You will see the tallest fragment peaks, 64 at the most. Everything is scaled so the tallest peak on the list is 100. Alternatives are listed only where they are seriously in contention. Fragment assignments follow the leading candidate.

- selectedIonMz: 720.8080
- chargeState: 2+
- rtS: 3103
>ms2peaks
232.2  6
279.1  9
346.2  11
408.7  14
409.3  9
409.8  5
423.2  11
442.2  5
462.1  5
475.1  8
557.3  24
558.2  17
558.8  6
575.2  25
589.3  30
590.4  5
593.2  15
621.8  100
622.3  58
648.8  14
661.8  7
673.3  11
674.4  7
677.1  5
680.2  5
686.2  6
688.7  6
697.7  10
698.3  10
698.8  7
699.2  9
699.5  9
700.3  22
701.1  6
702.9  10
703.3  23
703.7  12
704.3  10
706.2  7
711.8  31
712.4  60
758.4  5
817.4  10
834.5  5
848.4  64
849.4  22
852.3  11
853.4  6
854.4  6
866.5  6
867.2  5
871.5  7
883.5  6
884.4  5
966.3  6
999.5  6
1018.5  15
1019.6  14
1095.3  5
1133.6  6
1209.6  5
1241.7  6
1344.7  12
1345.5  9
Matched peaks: 232.2: y2, 346.2: y3, 475.1: y4, 589.3: y5, 848.4: y7, 1018.5: y9, 1133.6: y10, 648.8: y11++, 423.2: b4, 593.2: b6, 852.3: b8, 966.3: b9, 1209.6: b11, 700.3: y6-NH3, 462.1: b5-H2O, 575.2: b6-H2O, 706.2: b7-H2O, 834.5: b8-H2O, 711.8: precursor-H2O++, 590.4: y5 M+1, 701.1: y6-NH3 M+1, 849.4: y7 M+1, 853.4: b8 M+1
Sequence: GSYDGLMQNENGR
Certainty: 99%
Modified residues: none
Calculated monoisotopic mass: 1439.6099 Da
Mass error: -5.9 ppm
Cleavages seen: 8 of 12
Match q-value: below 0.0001
Source protein: Bile salt export pump (AB1Y20_022868, A0AB34JDX3)
Taxon: Prymnesium parvum
Observed mass: 1439.601 Da
Residues whose order the peaks leave open: G1-S2, G5-L6, M7-Q8, G12-R13

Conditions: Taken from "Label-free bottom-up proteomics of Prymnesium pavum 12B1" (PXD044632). The specimen is from Prymnesium parvum. Sample details: strain: 12B1; material: lyophilized cell pellet; extract: tryptic peptides (urea/SDS lysate). Enzymatic digestion was performed using trypsin. MS2 spectra: CID, acquired on Orbitrap Fusion. The fragment scans are low resolution (about ±0.5 m/z).